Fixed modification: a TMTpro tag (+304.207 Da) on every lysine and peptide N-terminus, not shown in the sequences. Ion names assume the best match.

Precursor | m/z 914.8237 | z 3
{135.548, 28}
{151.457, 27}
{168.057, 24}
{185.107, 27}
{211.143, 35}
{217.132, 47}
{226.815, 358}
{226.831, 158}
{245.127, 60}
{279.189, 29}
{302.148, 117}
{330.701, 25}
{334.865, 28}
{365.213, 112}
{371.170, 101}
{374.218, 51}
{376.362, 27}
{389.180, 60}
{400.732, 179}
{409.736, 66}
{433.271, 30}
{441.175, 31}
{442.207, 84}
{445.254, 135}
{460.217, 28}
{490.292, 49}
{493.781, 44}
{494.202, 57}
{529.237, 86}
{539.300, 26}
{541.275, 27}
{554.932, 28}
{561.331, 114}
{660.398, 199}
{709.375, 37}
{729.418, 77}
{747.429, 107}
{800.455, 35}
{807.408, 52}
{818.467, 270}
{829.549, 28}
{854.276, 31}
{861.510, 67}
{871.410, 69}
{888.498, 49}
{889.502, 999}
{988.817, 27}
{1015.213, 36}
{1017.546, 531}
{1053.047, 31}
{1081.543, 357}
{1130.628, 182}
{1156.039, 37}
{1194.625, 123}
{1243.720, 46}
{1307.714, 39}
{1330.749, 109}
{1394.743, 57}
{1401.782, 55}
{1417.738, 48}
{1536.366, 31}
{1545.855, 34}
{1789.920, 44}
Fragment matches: {"211.143": "int LP", "217.132": "int PF-CO", "245.127": "int PF", "302.148": "int PFG", "389.180": "int PFGS", "433.271": "b1+", "460.217": "int PFGSA", "490.292": "b2+", "541.275": "y8++", "561.331": "b3+", "660.398": "b4+", "729.418": "b5-H2O+", "747.429": "b5+", "800.455": "b6-H2O+", "807.408": "y6-CH4SO+", "818.467": "b6+", "861.510": "a7+", "871.410": "y6+", "889.502": "b7+", "1017.546": "y8-CH4SO+", "1081.543": "y8+", "1130.628": "y9-CH4SO+", "1194.625": "y9+", "1243.720": "y10-CH4SO+", "1307.714": "y10+", "1330.749": "y11-CH4SO+", "1394.743": "y11+", "1401.782": "y12-CH4SO+", "1417.738": "b13-H2O+"}
Matches:
#1 QGAVSAAPFGSASILPISWM(ox)YIR [almost certain, 99%]
Mods: oxidation on M20; Elemental formula: C120[13C]7H197N29[15N]2O34S; Theoretical neutral mass: 2741.4535 Da; Mass error: -1.6 ppm; Share of listed intensity explained: 65%; Cleavages seen: 12 of 22; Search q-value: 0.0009; Residues whose order the peaks leave open: P8-A12, P16-I17, S18-R23

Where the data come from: The peptides result from digestion with trypsin. The spectra were recorded on Orbitrap Fusion Lumos.